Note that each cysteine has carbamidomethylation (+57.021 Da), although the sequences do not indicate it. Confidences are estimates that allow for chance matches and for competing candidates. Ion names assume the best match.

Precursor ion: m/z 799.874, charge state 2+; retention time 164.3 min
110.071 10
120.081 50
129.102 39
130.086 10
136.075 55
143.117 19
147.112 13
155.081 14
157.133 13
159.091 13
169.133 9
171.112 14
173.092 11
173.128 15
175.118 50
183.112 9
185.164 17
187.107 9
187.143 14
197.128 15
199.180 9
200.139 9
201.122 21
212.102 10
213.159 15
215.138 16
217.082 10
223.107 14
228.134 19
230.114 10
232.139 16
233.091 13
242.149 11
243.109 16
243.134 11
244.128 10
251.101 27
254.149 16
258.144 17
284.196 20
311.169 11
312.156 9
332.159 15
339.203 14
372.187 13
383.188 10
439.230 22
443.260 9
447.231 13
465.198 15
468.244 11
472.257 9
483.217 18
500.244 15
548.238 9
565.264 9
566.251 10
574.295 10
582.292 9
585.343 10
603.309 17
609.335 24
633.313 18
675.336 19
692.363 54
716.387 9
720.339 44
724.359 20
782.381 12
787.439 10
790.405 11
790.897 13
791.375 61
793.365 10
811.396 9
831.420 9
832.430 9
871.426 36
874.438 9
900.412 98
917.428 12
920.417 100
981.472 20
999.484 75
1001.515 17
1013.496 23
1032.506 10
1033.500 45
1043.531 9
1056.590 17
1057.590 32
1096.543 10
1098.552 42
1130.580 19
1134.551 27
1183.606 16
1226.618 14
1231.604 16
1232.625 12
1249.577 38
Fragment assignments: imm(Y) at 136.075; imm(W) at 159.091; y1+ at 175.118; a2+ at 223.107; y2+ at 232.139; b2-H2O+ at 233.091; b2+ at 251.101; b3-H2O+ at 332.159; y4+ at 447.231; b4+ at 465.198; b5-H2O+ at 548.238; b5+ at 566.251; y5+ at 633.313; y6+ at 720.339; y7+ at 791.375; y8+ at 920.417; y9+ at 1033.500; y10+ at 1134.551; y11+ at 1249.577
Rank 1: YSVDTIEASWNTGR
Posterior probability: 99%
Elemental formula: C69H103N19O25
Intensity explained: 29%
Neutral mass: 1597.733 Da
Residues whose order the peaks leave open: Y1-S2, N11-T12

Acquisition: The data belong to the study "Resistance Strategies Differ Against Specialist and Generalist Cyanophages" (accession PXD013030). Experimental condition: organism: Synechococcus; treatment: cyanophage infection. The protein sample was treated with trypsin for digestion. For these measurements the instrument was Q Exactive and fragmentation was done by HCD.